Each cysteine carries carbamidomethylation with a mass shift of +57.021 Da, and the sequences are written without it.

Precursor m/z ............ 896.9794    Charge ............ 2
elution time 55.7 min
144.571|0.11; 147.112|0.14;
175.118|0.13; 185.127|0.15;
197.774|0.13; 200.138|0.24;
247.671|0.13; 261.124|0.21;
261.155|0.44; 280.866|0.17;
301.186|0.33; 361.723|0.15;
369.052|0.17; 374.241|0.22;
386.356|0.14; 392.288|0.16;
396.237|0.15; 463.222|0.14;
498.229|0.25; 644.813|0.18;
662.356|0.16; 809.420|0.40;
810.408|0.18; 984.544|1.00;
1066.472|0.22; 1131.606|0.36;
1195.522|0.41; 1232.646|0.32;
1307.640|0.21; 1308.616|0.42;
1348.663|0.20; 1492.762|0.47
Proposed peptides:
1. KATPYTFPGGTGQIINK (confidence 99%)
Modified residues: none; Matched intensity: 58%; Bonds covered: 8 of 16; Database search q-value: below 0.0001; Taxon: Homo sapiens; Precursor neutral mass: 1791.944 Da; Stretches of unproven order: K1-A2, P4-Y5, P8-I14
Annotated peaks:
144.571|0.11 (?); 147.112|0.14 (y1);
175.118|0.13 (?); 185.127|0.15 (?);
197.774|0.13 (?); 200.138|0.24 (b2);
247.671|0.13 (?); 261.124|0.21 (int(PY));
261.155|0.44 (y2); 280.866|0.17 (?);
301.186|0.33 (b3); 361.723|0.15 (?);
369.052|0.17 (?); 374.241|0.22 (y3);
386.356|0.14 (?); 392.288|0.16 (?);
396.237|0.15 (?); 463.222|0.14 (?);
498.229|0.25 (int(PGGTGQ)); 644.813|0.18 (b13-H2O++);
662.356|0.16 (b6); 809.420|0.40 (b7);
810.408|0.18 (?); 984.544|1.00 (y10);
1066.472|0.22 (?); 1131.606|0.36 (y11);
1195.522|0.41 (?); 1232.646|0.32 (y12);
1307.640|0.21 (?); 1308.616|0.42 (?);
1348.663|0.20 (?); 1492.762|0.47 (y14)

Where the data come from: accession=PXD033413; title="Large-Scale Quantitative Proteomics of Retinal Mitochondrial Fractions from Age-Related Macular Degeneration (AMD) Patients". Taxon: Homo sapiens. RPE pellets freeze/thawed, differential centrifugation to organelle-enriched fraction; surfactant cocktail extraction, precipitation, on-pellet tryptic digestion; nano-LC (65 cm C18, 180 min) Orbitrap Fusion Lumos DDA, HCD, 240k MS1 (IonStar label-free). Conditions of this sample: material: retinal pigment epithelium, organelle-enriched fraction; clinical group: no AMD (Minnesota Grading System stage 1). Enzyme: trypsin. Data acquired on Orbitrap Fusion Lumos.